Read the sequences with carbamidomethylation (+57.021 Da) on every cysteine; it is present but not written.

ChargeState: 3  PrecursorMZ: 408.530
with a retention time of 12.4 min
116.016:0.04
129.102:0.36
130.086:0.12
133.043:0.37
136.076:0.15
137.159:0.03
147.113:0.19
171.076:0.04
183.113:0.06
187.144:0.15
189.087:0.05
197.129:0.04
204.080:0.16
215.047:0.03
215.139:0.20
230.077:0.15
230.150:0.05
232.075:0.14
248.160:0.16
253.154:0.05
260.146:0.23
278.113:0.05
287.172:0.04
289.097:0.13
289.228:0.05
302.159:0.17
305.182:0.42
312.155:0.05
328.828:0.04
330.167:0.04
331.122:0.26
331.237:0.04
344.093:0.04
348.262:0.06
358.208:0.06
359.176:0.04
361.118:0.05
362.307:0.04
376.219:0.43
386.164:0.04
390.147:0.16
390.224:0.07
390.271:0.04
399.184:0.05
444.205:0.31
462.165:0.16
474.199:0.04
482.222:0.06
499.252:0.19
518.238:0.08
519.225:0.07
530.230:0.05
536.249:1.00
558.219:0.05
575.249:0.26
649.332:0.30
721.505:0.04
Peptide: ITDNMLCAGTK
ID confidence: 99%
PTMs: only the fixed ones
Matched intensity: 76%
Source protein: Kallikrein-13 (KLK13, Q9UKR3)
Protein's organism: Homo sapiens
Annotation:
- y1-H2O, 129.102
- y1-NH3, 130.086
- C(cam) immonium, 133.043
- y1, 147.113
- a2, 187.144
- b2-H2O, 197.129
- internal-CA-CO, 204.080
- b2, 215.139
- internal-DN, 230.077
- y2-H2O, 230.150
- internal-CA, 232.075
- y2, 248.160
- y3-H2O, 287.172
- internal-CAG, 289.097
- y3, 305.182
- b3-H2O, 312.155
- b3, 330.167
- internal-TDN, 331.122
- y4-H2O, 358.208
- internal-NML, 359.176
- internal-DNM, 361.118
- y4, 376.219
- b4, 444.205
- internal-TDNM, 462.165
- internal-DNML, 474.199
- y5-H2O, 518.238
- y5-NH3, 519.225
- y5, 536.249
- b5-NH3, 558.219
- b5, 575.249
- y6, 649.332

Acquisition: The sample is from Homo sapiens. Proteolytic enzyme: trypsin. Tandem mass spectra were obtained by HCD.